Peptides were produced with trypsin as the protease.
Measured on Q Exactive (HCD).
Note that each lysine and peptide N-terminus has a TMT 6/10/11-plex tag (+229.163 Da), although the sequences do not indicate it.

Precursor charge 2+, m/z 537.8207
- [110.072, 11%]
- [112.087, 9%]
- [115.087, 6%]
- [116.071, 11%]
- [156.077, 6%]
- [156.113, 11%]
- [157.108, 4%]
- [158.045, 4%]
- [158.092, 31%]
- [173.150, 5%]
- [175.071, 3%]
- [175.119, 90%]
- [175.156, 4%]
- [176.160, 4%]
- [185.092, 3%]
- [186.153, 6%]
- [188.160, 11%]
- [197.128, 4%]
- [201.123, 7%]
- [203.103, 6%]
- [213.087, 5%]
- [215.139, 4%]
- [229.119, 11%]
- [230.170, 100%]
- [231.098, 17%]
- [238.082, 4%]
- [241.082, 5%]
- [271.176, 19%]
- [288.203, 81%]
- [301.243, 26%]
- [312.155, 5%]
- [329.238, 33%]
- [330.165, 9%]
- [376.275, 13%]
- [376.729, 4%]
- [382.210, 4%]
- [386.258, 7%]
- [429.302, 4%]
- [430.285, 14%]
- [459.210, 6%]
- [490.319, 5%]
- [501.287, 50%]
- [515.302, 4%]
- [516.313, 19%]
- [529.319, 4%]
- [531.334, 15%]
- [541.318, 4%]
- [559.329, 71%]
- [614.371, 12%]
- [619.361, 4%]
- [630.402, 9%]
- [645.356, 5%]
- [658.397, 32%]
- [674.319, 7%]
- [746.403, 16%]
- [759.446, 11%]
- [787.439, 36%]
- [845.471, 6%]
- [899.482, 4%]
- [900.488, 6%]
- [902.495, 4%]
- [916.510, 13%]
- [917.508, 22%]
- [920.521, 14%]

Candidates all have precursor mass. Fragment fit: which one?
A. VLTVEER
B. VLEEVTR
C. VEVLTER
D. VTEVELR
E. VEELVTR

Candidate D. The number of matched b and y ions is 3 for A, 3 for B, 3 for C, 10 for D and 3 for E.

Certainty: almost certain, 99%
Ion assignments: 112.087 immonium R-NH3; 157.108 y1-H2O; 158.092 y1-NH3; 175.119 y1; 201.123 internal EV-CO; 203.103 internal TE-CO; 213.087 internal TE-H2O; 229.119 internal EV; 230.170 whole tag; 231.098 internal TE; 271.176 y2-NH3; 288.203 y2; 301.243 a1; 312.155 internal TEV-H2O; 329.238 b1; 330.165 internal TEV; 430.285 b2; 459.210 internal TEVE; 516.313 y4; 531.334 a3; 541.318 b3-H2O; 559.329 b3; 630.402 a4; 645.356 y5; 658.397 b4; 746.403 y6; 759.446 a5; 787.439 b5